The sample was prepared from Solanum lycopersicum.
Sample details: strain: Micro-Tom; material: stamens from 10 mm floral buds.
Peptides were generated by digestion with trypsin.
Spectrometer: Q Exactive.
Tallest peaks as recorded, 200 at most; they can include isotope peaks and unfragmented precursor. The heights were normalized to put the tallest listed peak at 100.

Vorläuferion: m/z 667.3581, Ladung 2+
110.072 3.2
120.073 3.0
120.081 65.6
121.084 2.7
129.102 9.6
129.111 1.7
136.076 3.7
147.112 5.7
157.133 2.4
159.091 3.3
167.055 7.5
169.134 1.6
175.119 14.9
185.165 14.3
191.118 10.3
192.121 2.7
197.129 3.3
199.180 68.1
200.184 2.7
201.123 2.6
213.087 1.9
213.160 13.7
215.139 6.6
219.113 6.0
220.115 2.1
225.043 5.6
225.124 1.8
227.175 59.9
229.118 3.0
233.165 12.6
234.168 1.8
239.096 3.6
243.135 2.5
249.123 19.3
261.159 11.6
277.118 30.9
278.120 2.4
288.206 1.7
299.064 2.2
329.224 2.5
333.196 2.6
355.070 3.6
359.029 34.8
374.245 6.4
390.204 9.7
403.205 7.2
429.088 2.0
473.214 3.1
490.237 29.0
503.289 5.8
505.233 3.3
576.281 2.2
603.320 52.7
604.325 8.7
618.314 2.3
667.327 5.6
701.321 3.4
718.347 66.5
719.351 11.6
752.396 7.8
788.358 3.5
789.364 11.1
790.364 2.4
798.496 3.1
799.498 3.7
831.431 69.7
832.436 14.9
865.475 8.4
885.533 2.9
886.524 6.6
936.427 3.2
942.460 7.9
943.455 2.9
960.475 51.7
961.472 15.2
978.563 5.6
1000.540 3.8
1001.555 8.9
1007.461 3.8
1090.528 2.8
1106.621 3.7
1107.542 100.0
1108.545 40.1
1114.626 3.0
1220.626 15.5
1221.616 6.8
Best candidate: ILFELDLSNNR
Chance of being right: 0.50
Could also be: LLFELDISNNR - 0.50
The sequence fits with Ile and with Leu.
Precursor neutral mass: 1332.702 Da
Peak labels for the first candidate:
- 120.081: imm(F)
- 121.084: imm(F) isotope
- 175.119: y(1)+
- 199.180: a(2)+
- 200.184: a(2)+ isotope
- 201.123: internal LS
- 215.139: internal EL-CO
- 225.124: internal EL-H2O
- 227.175: b(2)+
- 229.118: internal LD
- 233.165: internal LF-CO
- 234.168: internal LF-CO isotope
- 243.135: internal EL
- 249.123: internal FE-CO
- 261.159: internal LF
- 277.118: internal FE
- 278.120: internal FE isotope
- 374.245: b(3)+
- 390.204: internal LFE
- 403.205: y(3)+
- 473.214: y(4)-NH3+
- 490.237: y(4)+
- 503.289: b(4)+
- 603.320: y(5)+
- 604.325: y(5)+ isotope
- 701.321: y(6)-NH3+
- 718.347: y(6)+
- 719.351: y(6)+ isotope
- 831.431: y(7)+
- 832.436: y(7)+ isotope
- 942.460: y(8)-H2O+
- 960.475: y(8)+
- 961.472: y(8)+ isotope
- 1107.542: y(9)+
- 1108.545: y(9)+ isotope
- 1220.626: y(10)+